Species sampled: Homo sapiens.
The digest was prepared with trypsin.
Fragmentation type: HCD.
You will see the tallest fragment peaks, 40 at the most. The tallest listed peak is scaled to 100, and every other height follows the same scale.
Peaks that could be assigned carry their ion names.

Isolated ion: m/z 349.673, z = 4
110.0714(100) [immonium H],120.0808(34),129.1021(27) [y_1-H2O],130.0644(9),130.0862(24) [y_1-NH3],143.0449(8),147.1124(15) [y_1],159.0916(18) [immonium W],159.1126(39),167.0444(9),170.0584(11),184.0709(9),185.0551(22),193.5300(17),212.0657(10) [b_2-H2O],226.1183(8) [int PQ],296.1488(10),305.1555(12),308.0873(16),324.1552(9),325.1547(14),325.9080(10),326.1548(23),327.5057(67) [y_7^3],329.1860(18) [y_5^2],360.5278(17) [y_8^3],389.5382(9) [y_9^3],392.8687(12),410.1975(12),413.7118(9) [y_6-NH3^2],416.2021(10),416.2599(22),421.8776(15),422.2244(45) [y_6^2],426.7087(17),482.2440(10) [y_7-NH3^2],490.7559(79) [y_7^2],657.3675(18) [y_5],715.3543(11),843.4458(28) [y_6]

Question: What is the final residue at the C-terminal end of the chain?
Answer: Lysine [K].

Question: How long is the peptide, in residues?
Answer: 11 residues long.

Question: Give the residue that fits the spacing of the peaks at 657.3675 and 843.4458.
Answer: Gap of 186.0783 observed, consistent with residue mass 186.0793 for tryptophan (W).

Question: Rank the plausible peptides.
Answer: DNSVHWERPQK (0.99)

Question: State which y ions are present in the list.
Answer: y1, y5, y6, y7, y8 and y9.

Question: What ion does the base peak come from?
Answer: You are looking at immonium H at m/z 110.0714, which corresponds to the immonium ion of histidine.